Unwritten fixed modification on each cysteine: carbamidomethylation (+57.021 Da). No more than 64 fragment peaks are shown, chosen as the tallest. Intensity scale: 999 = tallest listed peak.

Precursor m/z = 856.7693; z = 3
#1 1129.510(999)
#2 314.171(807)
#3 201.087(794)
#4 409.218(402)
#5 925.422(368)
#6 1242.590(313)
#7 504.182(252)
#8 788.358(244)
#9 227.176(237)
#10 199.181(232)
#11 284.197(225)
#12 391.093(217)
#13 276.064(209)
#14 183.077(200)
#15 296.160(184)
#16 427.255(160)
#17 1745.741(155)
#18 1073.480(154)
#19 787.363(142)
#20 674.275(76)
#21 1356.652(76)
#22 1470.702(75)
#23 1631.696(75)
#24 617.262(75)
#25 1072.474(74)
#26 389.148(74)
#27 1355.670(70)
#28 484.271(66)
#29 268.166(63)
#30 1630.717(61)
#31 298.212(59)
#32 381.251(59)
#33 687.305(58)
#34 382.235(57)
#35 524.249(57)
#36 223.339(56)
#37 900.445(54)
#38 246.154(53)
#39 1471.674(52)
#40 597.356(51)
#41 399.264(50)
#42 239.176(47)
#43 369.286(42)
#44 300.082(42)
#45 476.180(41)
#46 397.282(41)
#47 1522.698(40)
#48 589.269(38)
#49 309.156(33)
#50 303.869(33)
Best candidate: EALLLGILDCDLIGFHTYDYAR
Reliability: 99%
Mods: only the fixed ones
Formula: C117H178N28O35S
Theoretical neutral mass: 2567.2730 Da
Error: +5.1 ppm
Intensity explained: 80%
Cleavages seen: 17 of 21
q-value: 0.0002
Protein: Trehalose-6-phosphate synthase (SMACR_06043, A0A8S8ZHB7)
Location: 196-217
Taxon: Sordaria macrospora
Order taken from the database: E1-A2, L5-G6, A21-R22
Peak assignments:
#1 1129.510(999) y9
#2 314.171(807) b3
#3 201.087(794) b2
#4 409.218(402) y3
#5 925.422(368) y7
#6 1242.590(313) y10
#7 504.182(252) n/a
#8 788.358(244) y6
#9 227.176(237) internal LL
#10 199.181(232) internal LL-CO
#11 284.197(225) internal LLG
#12 391.093(217) internal DCD
#13 276.064(209) internal DC
#14 183.077(200) b2-H2O
#15 296.160(184) b3-H2O
#16 427.255(160) b4
#17 1745.741(155) y14
#18 1073.480(154) n/a
#19 787.363(142) n/a
#20 674.275(76) n/a
#21 1356.652(76) n/a
#22 1470.702(75) y12
#23 1631.696(75) n/a
#24 617.262(75) n/a
#25 1072.474(74) y8
#26 389.148(74) internal LDC
#27 1355.670(70) y11
#28 484.271(66) n/a
#29 268.166(63) n/a
#30 1630.717(61) y13
#31 298.212(59) internal ALL
#32 381.251(59) n/a
#33 687.305(58) y5
#34 382.235(57) n/a
#35 524.249(57) y4
#36 223.339(56) n/a
#37 900.445(54) n/a
#38 246.154(53) y2
#39 1471.674(52) n/a
#40 597.356(51) b6
#41 399.264(50) n/a
#42 239.176(47) n/a
#43 369.286(42) n/a
#44 300.082(42) n/a
#45 476.180(41) n/a
#46 397.282(41) internal LLLG
#47 1522.698(40) n/a
#48 589.269(38) n/a
#49 309.156(33) n/a
#50 303.869(33) n/a

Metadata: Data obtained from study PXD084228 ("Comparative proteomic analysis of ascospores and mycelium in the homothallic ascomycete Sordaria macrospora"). The sample is from Sordaria macrospora. The study compares the proteomes of wild-type Sordaria macrospora sexual spores (ascospores) and vegetative mycelium to understand spore stress resistance. Three biological replicates per stage were analysed by label-free quantitative LC-MS after gel fractionation of each sample. Sample details: genotype: wild type; medium: SWG medium. Protein digestion was performed with trypsin. Acquired on Q Exactive HF with HCD.